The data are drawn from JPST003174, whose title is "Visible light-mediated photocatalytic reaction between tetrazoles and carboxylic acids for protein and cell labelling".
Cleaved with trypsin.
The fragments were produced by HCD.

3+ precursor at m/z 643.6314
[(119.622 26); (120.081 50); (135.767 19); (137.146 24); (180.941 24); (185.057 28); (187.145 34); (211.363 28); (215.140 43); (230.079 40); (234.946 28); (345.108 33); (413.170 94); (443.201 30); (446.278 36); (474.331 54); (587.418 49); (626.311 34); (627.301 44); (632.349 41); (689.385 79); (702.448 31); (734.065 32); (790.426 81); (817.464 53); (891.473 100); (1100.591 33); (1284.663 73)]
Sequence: DDFAAGTTC(cam)VTTGWGLTR (0.90)
Mods: carbamidomethylation on C9 | Elemental formula: C82H125N23O29S | Error: -0.5 ppm | Share of listed intensity explained: 34% | Bond coverage: 6 of 17
Peaks accounted for: 891.473 = y8; 790.426 = y7; 689.385 = y6; 120.081 = immonium F; 632.349 = y5; 446.278 = y4; 626.311 = y11^2